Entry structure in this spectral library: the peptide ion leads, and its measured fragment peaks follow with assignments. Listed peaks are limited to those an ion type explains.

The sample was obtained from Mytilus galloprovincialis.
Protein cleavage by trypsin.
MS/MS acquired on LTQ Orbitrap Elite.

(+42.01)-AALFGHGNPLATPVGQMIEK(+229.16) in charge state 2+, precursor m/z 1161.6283
1130.640/1.00 <y8>
110.071/0.74 <imm(H)>
934.519/0.48 <y6>
1231.673/0.45 <y9>
298.175/0.43 <b3>
810.388/0.35 <b8>
230.169/0.34 <whole tag>
376.274/0.24 <y1>
696.345/0.23 <b7>
749.438/0.20 <y4>
1512.843/0.19 <y12>
185.092/0.16 <b2>
618.397/0.15 <y3>
639.323/0.14 <b6>
505.319/0.14 <y2>
611.331/0.13 <a6>
Reliability: secure, 99%

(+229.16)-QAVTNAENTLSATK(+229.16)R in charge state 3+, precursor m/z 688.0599
230.170/1.00 <whole tag>
743.425/0.63 <b5>
791.495/0.49 <y5>
943.504/0.46 <b7>
1534.832/0.46 <y12>
358.229/0.44 <b1>
814.461/0.44 <b6>
528.334/0.42 <b3>
429.266/0.40 <b2>
774.469/0.35 <y5-NH3>
629.382/0.35 <b4>
1248.711/0.31 <y9>
1433.787/0.30 <y11>
1119.665/0.29 <y8>
1319.745/0.28 <y10>
904.576/0.26 <y6>
175.119/0.23 <y1>
330.234/0.20 <a1>
1102.638/0.16 <y8-NH3>
1057.543/0.15 <b8>
1005.619/0.14 <y7>
216.098/0.11 <TN internal>
887.550/0.11 <y6-NH3>
616.396/0.10 <y3-NH3>
704.460/0.09 <y4>
786.465/0.09 <a6>
1633.900/0.08 <y13>
611.369/0.07 <b4-H2O>
500.336/0.07 <a3>
198.087/0.06 <TN-H2O internal>
Reliability: secure, 99%